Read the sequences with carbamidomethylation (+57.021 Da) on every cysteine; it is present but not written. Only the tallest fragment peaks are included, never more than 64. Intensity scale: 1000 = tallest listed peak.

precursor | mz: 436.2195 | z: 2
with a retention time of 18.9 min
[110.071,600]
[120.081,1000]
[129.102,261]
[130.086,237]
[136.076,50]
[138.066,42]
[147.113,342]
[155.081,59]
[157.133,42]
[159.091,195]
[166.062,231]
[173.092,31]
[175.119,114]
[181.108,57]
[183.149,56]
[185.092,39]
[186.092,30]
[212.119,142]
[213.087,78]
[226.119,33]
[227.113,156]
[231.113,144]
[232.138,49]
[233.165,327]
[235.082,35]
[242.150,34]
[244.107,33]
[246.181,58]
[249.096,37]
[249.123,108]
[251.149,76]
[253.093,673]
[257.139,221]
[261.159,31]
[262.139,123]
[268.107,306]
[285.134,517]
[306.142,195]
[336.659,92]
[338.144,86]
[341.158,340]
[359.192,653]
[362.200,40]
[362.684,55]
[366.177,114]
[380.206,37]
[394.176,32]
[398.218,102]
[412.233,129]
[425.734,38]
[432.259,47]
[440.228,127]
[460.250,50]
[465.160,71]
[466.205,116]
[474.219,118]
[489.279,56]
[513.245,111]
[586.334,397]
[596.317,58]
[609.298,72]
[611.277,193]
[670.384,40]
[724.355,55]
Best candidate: FLHDPDK
Confidence: confident
Other possibilities: nothing close
PTMs: none; Monoisotopic mass: 870.4236 Da; Intensity explained: 54%; Bonds covered: 6 of 6; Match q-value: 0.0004; Neutral mass: 870.424 Da; Specificity: one end was not made by the enzyme
Fragment annotation: 110.071 imm H | 120.081 imm F | 129.102 y1-H2O | 130.086 y1-NH3 | 147.113 y1 | 185.092 internal-DP-CO | 213.087 internal-DP | 233.165 a2 | 251.149 internal-LH | 253.093 internal-HD | 261.159 b2 | 262.139 y2 | 306.142 y5++ | 359.192 y3 | 362.684 y6++ | 366.177 internal-LHD | 380.206 b3-H2O | 398.218 b3 | 474.219 y4 | 513.245 b4 | 611.277 y5 | 724.355 y6

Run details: The proteins underwent trypsin digestion. Fragmentation by HCD; spectra measured on Q Exactive.